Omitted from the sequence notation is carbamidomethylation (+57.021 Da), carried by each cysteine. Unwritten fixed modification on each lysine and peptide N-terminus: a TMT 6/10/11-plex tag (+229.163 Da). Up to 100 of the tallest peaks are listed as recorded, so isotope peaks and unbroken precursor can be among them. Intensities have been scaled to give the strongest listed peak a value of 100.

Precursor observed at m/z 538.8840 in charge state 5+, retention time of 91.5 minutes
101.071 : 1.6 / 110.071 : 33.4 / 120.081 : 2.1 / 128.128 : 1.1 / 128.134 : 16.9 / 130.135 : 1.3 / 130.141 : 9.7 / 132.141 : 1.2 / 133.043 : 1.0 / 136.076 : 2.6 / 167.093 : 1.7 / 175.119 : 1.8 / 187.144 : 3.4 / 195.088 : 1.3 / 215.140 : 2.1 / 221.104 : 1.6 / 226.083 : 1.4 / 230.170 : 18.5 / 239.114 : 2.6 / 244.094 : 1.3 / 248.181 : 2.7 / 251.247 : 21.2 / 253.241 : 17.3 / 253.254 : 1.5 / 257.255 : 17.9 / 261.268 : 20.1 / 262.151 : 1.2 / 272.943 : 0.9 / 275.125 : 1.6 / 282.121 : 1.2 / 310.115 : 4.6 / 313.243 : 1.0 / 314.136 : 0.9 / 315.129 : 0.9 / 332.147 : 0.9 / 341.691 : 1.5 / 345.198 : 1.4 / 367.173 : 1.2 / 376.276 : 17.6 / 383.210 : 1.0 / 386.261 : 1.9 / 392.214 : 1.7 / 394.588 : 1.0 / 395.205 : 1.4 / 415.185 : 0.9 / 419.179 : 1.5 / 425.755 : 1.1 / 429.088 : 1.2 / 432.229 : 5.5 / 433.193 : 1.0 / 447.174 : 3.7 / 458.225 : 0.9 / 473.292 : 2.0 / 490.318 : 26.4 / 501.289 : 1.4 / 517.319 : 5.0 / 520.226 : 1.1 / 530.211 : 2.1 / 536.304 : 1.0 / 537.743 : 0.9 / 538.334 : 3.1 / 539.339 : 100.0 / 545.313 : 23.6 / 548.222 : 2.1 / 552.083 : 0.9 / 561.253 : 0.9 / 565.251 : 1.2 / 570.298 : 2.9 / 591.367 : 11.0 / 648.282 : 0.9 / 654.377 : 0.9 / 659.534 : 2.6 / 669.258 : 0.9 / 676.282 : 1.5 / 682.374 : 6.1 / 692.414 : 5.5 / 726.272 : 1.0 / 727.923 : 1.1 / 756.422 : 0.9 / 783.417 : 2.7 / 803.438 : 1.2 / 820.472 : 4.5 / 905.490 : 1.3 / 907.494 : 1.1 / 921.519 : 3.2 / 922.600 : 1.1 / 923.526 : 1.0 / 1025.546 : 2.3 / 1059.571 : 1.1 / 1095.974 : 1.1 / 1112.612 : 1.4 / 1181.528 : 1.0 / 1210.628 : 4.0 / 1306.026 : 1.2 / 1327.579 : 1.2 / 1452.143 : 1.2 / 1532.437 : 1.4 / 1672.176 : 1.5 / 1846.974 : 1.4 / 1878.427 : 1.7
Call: DSIHTIENAIDGHHTQTTNK
Chance of being right: 0.99
Elemental formula: C108[13C]8H186N32[15N]2O39
Calculated mass: 2689.3826 Da
Mass error: +0.4 ppm
Intensity explained: 49%
Observed mass: 2689.384 Da
Order not shown by the fragments: I6-E7, I10-H14
Labelled peaks:
- y1, 376.276
- y2, 490.318
- y3, 591.367
- y4, 692.414
- y5, 820.472
- y6, 921.519
- b1, 345.198
- b2, 432.229
- b3, 545.313
- b4, 682.374
- b4 2+, 341.691
- b5, 783.417
- b5 2+, 392.214
- b7, 1025.546
- b8 2+, 570.298
- b9, 1210.628
- y2-NH3, 473.292
- b5-H2O 2+, 383.210
- a3, 517.319
- a4, 654.377
- internal-GH-CO, 167.093
- internal-TI-CO, 187.144
- internal-GH, 195.088
- internal-TI, 215.140
- internal-HT-H2O, 221.104
- internal-EN-H2O, 226.083
- internal-HT, 239.114
- internal-EN, 244.094
- internal-HH, 275.125
- internal-DGH, 310.115
- internal-ENA, 315.129
- internal-GHH, 332.147
- internal-HTQ, 367.173
- internal-GHHT, 433.193
- internal-DGHH, 447.174
- internal-TIEN, 458.225
- Q immonium, 101.071
- H immonium, 110.071
- tag ion, 230.170
- reporter ion, 128.128
- reporter ion, 128.134
- reporter ion, 130.135
- reporter ion, 130.141

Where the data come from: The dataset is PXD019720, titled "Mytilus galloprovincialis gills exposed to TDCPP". The sample under study is from Mytilus galloprovincialis. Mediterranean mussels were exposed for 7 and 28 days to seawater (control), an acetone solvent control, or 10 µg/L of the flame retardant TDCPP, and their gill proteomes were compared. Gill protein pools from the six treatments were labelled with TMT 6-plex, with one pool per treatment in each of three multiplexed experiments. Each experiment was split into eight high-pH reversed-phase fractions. The sample: run type: fraction series; material: gills; mixed conditions: control, solvent control (acetone) and TDCPP 10 µg/L at 7 and 28 days; extract: high pH reversed-phase peptide fraction; fraction: fraction 6. Peptides were generated by digestion with trypsin. The spectra were recorded on LTQ Orbitrap Elite.